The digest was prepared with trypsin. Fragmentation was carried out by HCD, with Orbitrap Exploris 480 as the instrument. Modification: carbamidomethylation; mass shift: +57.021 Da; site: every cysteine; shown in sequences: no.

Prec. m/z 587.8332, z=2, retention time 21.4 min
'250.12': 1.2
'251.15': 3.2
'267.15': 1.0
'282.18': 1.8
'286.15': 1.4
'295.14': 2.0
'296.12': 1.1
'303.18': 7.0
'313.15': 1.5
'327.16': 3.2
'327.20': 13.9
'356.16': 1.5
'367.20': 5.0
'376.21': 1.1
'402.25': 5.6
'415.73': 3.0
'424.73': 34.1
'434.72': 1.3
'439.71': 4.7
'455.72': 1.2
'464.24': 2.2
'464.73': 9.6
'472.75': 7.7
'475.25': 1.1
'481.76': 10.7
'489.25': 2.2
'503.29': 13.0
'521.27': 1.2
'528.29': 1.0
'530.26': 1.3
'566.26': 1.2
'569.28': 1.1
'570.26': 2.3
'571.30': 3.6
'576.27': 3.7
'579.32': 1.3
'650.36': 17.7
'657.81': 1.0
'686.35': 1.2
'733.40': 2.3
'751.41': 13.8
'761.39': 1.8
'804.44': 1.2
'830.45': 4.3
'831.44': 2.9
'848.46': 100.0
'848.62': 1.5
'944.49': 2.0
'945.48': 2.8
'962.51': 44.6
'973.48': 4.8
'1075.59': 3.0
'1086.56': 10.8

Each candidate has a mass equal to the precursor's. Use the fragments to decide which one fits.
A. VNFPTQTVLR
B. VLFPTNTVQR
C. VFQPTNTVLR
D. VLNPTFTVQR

Pick D, VLNPTFTVQR.

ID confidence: high
Fragment matches:
y2-NH3	286.15
int NPT-H2O	295.14
y2	303.18
int NPT	313.15
b3	327.20
y6-H2O 2+	367.20
y6 2+	376.21
y3	402.25
y7-H2O 2+	415.73
y7 2+	424.73
y8-H2O 2+	472.75
y8 2+	481.76
y4	503.29
p-NH3 2+	579.32
y5	650.36
y6-H2O	733.40
y6	751.41
y7-H2O	830.45
y7-NH3	831.44
y7	848.46
y8-H2O	944.49
y8-NH3	945.48
y8	962.51
y9	1075.59